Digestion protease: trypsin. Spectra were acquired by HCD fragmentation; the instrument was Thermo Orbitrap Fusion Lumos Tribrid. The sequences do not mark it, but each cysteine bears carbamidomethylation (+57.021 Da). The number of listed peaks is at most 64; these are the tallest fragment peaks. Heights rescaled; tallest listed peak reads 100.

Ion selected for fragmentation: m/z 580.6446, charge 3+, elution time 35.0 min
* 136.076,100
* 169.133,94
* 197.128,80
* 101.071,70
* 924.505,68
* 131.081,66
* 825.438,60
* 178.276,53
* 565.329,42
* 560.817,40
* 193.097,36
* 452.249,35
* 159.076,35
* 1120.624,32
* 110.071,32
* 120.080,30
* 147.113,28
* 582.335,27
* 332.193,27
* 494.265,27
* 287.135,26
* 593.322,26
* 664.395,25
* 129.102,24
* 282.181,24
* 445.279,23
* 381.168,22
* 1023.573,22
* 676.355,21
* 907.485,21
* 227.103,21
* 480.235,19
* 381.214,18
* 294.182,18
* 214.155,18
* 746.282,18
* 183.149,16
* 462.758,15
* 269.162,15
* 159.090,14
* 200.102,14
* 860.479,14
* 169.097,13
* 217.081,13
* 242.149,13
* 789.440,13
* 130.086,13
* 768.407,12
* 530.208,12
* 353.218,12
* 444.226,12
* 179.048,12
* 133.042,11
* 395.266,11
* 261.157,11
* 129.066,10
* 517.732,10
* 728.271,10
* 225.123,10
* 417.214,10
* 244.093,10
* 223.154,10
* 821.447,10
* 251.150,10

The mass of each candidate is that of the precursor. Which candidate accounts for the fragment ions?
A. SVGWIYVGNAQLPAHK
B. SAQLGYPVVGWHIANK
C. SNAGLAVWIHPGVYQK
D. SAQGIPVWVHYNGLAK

B; SAQLGYPVVGWHIANK.

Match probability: 0.99
Assigned peaks: 136.076 (immonium Y) | 169.133 (internal PV-CO) | 197.128 (internal PV) | 101.071 (immonium Q) | 924.505 (y8) | 131.081 (y2++) | 825.438 (y7) | 560.817 (y10++) | 159.076 (b2) | 1120.624 (y10) | 110.071 (immonium H) | 147.113 (y1) | 582.335 (y5) | 332.193 (y3) | 287.135 (b3) | 129.102 (y1-H2O) | 445.279 (y4) | 381.168 (internal GWH) | 1023.573 (y9) | 676.355 (internal PVVGWH) | 907.485 (y8-NH3) | 480.235 (internal VGWH) | 214.155 (internal QL-CO) | 462.758 (y8++) | 159.090 (immonium W) | 200.102 (internal AQ) | 242.149 (internal QL) | 130.086 (y1-NH3) | 353.218 (internal PVVG) | 261.157 (y2) | 417.214 (internal GYPV) | 223.154 (internal HI-CO) | 251.150 (internal HI)